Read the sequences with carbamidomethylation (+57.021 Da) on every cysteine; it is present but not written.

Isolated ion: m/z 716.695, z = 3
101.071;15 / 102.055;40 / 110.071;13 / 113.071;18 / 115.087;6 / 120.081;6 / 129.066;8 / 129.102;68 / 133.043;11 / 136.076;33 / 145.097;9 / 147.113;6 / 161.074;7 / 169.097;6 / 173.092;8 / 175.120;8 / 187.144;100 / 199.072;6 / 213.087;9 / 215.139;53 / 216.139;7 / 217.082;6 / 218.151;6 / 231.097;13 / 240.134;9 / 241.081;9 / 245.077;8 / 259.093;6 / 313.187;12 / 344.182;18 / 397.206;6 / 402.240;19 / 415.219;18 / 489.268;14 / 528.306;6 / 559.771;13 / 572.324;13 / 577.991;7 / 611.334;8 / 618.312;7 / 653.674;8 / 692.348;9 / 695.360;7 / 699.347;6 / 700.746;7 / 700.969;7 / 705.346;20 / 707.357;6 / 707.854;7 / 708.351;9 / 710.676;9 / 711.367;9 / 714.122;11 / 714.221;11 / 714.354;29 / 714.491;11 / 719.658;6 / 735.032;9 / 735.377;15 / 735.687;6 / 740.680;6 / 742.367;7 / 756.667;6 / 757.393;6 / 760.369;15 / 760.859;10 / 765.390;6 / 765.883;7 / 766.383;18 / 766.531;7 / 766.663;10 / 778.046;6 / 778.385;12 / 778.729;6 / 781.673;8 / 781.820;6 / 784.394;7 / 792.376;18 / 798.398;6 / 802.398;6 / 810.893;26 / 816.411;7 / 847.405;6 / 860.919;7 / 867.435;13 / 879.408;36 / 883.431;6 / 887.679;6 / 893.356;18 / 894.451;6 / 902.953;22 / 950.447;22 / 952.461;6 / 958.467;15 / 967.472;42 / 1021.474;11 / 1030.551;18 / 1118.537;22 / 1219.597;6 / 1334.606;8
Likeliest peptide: TLEALTGKDTPAASSSESPSKA - almost certain
PTMs: none
Elemental formula: C89H150N24O37
Explained intensity: 49%
Bond coverage: 17 of 21
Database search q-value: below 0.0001
Order not fixed by the main ion series: T1-L2, G7-K8, P19-S20, K21-A22
Marked peaks:
immonium E 102.06
internal-PA 169.10
a2 187.14
internal-DT-H2O 199.07
b2 215.14
internal-DT 217.08
y2 218.15
internal-PAA 240.13
internal-PSK 313.19
b3 344.18
b4-H2O 397.21
y4 402.24
b4 415.22
y5 489.27
b5 528.31
y12²⁺ 559.77
y6 618.31
y7 705.35
y16²⁺ 760.37
b16²⁺ 765.88
y8 792.38
y17²⁺ 810.89
y18²⁺ 867.44
y9 879.41
y19²⁺ 902.95
y10 950.45
y20-H2O²⁺ 958.47
y20²⁺ 967.47
y11 1021.47
b10 1030.55
y12 1118.54
y13 1219.60
y14 1334.61

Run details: Proteolysis was carried out with trypsin. Spectra were acquired by HCD fragmentation; the instrument was Orbitrap Exploris 480.